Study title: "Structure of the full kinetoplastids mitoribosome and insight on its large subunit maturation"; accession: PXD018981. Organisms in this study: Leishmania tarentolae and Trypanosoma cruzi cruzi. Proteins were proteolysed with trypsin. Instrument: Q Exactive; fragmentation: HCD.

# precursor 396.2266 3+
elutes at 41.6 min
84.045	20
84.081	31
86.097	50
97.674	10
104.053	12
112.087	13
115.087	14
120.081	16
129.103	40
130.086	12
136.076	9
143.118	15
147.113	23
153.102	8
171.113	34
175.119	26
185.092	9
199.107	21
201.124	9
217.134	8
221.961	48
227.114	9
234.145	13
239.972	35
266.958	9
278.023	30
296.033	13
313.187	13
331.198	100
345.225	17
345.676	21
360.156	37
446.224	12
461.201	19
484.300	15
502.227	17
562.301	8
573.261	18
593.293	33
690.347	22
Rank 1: SREEALRGLR
Confidence: 0.90
Modified residues: none
Elemental formula: C48H87N19O16
Theoretical neutral mass: 1185.6578 Da
Matched intensity: 21%
Backbone bonds with an ion: 4 of 9
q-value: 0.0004
Protein's organism: Leishmania tarentolae
Measured neutral mass: 1185.658 Da
Fragment ions: 84.045: imm. E-H2O; 86.097: imm. L/I; 112.087: imm. R-NH3; 175.119: y1; 227.114: b2-NH3; 345.225: y3; 484.300: y4-NH3; 502.227: b4; 573.261: b5